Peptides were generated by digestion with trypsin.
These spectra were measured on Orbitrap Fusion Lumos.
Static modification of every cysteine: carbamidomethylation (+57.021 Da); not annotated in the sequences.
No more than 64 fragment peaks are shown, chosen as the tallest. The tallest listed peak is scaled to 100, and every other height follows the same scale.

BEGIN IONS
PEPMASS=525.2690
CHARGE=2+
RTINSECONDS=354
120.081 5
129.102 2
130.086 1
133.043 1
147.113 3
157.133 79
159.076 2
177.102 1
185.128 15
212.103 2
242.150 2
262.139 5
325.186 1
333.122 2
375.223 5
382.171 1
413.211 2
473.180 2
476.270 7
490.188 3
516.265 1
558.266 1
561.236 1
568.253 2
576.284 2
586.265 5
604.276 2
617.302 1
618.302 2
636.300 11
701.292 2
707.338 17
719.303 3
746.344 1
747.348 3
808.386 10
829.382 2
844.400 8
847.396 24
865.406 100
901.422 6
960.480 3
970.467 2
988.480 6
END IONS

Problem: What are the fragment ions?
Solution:
* 147.113 = y1 +K
* 262.139 = y2 +D
* 375.223 = y3 +L
* 476.270 = y4 +T
* 636.300 = y5 +C
* 707.338 = y6 +A
* 808.386 = y7 +T
* 865.406 = y8 +G
* 185.128 = b2 +AI
* 242.150 = b3 +G
* 129.102 = y1-H2O
* 130.086 = y1-NH3
* 847.396 = y8-H2O
* 960.480 = y9-H2O
* 325.186 = b4-H2O
* 157.133 = a2
* 516.265 = precursor-H2O^2
* 159.076 = GT internal
* 333.122 = TAC internal
* 133.043 = immonium C(cam)

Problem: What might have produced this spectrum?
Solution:
1. AIGTACTLDK (very strong, 99%)

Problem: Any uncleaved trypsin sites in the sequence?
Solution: No missed cleavages.